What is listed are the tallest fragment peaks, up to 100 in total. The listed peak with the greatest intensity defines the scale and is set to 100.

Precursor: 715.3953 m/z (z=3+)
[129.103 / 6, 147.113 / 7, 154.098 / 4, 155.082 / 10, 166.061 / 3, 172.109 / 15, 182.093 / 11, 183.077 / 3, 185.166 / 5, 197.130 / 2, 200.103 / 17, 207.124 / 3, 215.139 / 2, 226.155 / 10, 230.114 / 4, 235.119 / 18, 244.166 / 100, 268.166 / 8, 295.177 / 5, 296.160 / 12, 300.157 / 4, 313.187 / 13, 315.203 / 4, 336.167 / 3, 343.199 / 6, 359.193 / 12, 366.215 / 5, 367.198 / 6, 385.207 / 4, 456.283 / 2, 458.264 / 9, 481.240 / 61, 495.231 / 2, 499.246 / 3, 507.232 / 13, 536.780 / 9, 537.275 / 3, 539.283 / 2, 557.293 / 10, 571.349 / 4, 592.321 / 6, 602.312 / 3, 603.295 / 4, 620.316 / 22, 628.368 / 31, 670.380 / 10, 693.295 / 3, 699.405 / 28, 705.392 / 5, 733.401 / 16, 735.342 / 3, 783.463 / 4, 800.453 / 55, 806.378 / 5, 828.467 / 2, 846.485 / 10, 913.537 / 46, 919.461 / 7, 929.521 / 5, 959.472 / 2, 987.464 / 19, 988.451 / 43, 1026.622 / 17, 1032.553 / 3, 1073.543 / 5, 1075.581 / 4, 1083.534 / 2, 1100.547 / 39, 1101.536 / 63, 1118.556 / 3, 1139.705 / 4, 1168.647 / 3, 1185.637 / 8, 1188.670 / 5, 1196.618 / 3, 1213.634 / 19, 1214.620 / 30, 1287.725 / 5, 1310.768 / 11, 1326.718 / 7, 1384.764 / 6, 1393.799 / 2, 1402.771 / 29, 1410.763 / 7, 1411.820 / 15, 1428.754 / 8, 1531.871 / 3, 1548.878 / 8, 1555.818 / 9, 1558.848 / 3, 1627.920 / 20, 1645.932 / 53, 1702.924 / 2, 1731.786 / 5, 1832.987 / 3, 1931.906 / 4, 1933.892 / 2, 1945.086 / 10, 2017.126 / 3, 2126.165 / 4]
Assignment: QAIADPHTGNLLLTAGIVDPK
P(correct): 99%
Mods: none; Share of listed intensity explained: 78%; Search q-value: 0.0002; Source protein: Protein 4.1 homolog isoform X1 (LOC113494423, A0A7E5VJS5); Neutral mass: 2143.164 Da; Order taken from the database: Q1-A2, A4-D5, G9-N10
Assignments: {"y1": 147.113, "y2": 244.166, "y3": 359.193, "y4": 458.264, "y5": 571.349, "y6": 628.368, "y7": 699.405, "y8": 800.453, "y9": 913.537, "y10": 1026.622, "y11": 1139.705, "y13": 1310.768, "y14": 1411.820, "y15": 1548.878, "y16": 1645.932, "y19": 1945.086, "b2": 200.103, "b3": 313.187, "b11": 1118.556, "y1-H2O": 129.103, "y2-H2O": 226.155, "y14-H2O": 1393.799, "y16-H2O": 1627.920, "b2-H2O": 182.093, "b2-NH3": 183.077, "b3-H2O": 295.177, "b3-NH3": 296.160, "b4-H2O": 366.215, "b4-NH3": 367.198, "b5-H2O": 481.240, "b10-H2O": 987.464, "b10-NH3": 988.451, "b11-H2O": 1100.547, "b11-NH3": 1101.536, "b12-H2O": 1213.634, "b12-NH3": 1214.620, "b13-H2O": 1326.718, "b14-NH3": 1428.754, "b16-H2O": 1555.818, "a2": 172.109, "internal LT-H2O": 197.130, "internal PH-CO": 207.124, "internal LT": 215.139, "internal TAG": 230.114, "internal PH": 235.119, "internal IAD": 300.157, "internal PHT": 336.167, "internal LTAG": 343.199, "internal GIVD": 385.207, "internal PHTGN": 507.232, "internal PHTGNL": 620.316}

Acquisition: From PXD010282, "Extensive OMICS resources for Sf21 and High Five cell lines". The study's record names Spodoptera frugiperda and Trichoplusia ni. Recorded for this sample: strain: High Five; material: cells; extract: tryptic peptides, high pH reversed-phase prefractionated; method: MaxQuant Andromeda peak list, HCD FTMS. The protease here was trypsin. Fragment m/z values are singly charged equivalents where a charge could be assigned, and as recorded otherwise.